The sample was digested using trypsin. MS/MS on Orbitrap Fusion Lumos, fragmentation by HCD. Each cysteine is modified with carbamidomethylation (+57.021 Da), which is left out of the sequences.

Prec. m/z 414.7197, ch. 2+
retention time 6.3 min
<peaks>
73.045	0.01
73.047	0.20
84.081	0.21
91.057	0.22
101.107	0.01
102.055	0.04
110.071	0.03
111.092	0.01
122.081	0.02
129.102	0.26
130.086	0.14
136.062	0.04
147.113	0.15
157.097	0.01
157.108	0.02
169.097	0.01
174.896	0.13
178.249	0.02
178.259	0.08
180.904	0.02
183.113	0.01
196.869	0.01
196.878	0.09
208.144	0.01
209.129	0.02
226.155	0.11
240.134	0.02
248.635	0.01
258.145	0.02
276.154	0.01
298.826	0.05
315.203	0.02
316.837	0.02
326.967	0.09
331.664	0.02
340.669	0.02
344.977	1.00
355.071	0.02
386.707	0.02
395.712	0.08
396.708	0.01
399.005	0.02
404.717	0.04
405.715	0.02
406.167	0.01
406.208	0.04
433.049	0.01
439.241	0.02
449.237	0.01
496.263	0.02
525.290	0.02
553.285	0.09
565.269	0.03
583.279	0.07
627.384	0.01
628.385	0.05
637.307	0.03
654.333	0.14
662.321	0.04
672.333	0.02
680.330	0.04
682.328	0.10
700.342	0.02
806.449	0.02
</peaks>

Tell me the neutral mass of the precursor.
In daltons, 827.425, from (m/z − 1.00728) × 2.

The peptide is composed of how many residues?
A total of 9 residues.

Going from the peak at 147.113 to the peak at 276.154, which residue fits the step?
The interval measures 129.041 and matches glutamate (E), residue mass 129.043.

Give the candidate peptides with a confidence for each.
RGPAGGGEK [98%]

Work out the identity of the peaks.
129.10 (y1-H2O), 84.08 (K-NH3 immonium), 147.11 (y1), 654.33 (a8), 130.09 (y1-NH3), 682.33 (b8), 553.29 (b7), 102.06 (E immonium), 406.21 (prec-NH3²⁺), 496.26 (b6), 525.29 (a7), 405.72 (prec-H2O²⁺), 672.33 (y8), 258.15 (y2-H2O), 439.24 (b5), 248.64 (b6²⁺), 276.15 (y2), 101.11 (K immonium)